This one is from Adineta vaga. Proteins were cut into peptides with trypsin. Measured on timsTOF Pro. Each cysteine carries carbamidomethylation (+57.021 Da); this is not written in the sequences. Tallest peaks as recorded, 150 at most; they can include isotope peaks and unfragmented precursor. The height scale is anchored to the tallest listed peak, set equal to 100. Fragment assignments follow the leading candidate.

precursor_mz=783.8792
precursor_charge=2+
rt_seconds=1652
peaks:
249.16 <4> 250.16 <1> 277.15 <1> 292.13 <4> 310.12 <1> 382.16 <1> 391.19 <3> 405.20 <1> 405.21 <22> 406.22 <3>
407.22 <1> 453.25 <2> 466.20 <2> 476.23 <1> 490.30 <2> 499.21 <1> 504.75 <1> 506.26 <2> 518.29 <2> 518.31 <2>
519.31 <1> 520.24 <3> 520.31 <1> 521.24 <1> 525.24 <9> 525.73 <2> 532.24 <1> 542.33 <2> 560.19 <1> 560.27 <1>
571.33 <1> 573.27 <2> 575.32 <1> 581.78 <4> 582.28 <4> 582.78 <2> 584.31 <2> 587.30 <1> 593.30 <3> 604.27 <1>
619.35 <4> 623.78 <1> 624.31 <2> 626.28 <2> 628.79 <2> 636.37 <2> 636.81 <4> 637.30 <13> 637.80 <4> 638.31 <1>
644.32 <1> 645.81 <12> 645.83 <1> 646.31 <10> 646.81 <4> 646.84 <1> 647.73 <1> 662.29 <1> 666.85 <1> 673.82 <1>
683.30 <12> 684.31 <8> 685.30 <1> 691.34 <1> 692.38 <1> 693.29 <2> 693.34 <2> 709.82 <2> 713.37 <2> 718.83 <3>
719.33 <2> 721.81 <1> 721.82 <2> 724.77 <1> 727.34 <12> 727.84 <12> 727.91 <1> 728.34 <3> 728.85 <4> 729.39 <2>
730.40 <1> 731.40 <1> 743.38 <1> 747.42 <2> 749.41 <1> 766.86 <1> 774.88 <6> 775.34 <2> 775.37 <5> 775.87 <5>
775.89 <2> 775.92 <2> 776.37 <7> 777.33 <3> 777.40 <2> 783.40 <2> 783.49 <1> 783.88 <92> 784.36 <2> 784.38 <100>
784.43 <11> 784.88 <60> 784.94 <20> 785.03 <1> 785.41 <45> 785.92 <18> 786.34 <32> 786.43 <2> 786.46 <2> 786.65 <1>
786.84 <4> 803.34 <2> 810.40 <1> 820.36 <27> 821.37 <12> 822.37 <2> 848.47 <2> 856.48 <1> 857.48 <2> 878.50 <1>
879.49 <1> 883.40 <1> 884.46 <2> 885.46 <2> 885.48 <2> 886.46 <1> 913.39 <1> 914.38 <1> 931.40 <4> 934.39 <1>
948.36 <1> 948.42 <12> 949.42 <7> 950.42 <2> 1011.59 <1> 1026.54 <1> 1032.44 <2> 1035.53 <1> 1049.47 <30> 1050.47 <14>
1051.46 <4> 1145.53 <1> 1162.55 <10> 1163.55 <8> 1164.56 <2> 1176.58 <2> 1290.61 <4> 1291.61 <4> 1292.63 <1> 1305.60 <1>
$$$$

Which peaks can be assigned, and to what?
a2 = 249.16 | a2 13C = 250.16 | b2 = 277.15 | internal YQ = 292.13 | y3 = 391.19 | b3 = 405.21 | b3 13C = 406.22 | b3 13C2 = 407.22 | y7-NH3²⁺ = 466.20 | a4 = 490.30 | internal YQLT = 506.26 | b4 = 518.29 | y4 = 520.24 | y4 13C = 521.24 | y8²⁺ = 525.24 | y9-NH3²⁺ = 573.27 | y9²⁺ = 581.78 | y9²⁺ 13C = 582.28 | y9²⁺ 13C2 = 582.78 | b5 = 619.35 | y10-H2O²⁺ = 636.81 | y10-NH3²⁺ = 637.30 | y10-NH3²⁺ 13C = 637.80 | y10-NH3²⁺ 13C2 = 638.31 | y10²⁺ = 645.81 | y10²⁺ 13C = 646.31 | y5 = 683.30 | y5 13C = 684.31 | y11-NH3²⁺ = 718.83 | y11-NH3²⁺ 13C = 719.33 | y11²⁺ = 727.34 | y11²⁺ 13C = 727.84 | y11²⁺ 13C2 = 728.34 | y11²⁺ 13C3 = 728.85 | b6-H2O = 729.39 | b6-H2O 13C = 730.40 | b6-H2O 13C2 = 731.40 | precursor-H2O²⁺ = 774.88 | precursor-H2O²⁺ 13C = 775.37 | precursor-H2O²⁺ 13C2 = 775.87 | precursor-H2O²⁺ 13C3 = 776.37 | precursor²⁺ = 783.88 | precursor²⁺ 13C = 784.38 | precursor²⁺ 13C2 = 784.88 | y6-NH3 = 803.34 | y6 = 820.36 | y6 13C = 821.37 | y6 13C2 = 822.37 | b7 = 884.46 | b7 13C = 885.46 | y7-NH3 = 931.40 | y7 = 948.42 | y7 13C = 949.42 | y7 13C2 = 950.42 | y8-NH3 = 1032.44 | y8 = 1049.47 | y8 13C = 1050.47 | y9-NH3 = 1145.53 | y9 = 1162.55 | y9 13C = 1163.55 | y9 13C2 = 1164.56 | b9 = 1176.58 | y10 = 1290.61 | y10 13C = 1291.61 | b10 = 1305.60

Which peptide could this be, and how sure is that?
LYQLTQHYEESR
Certainty: 0.99

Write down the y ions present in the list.
y3, y4, y5, y6, y7, y8, y9, y10 and y11.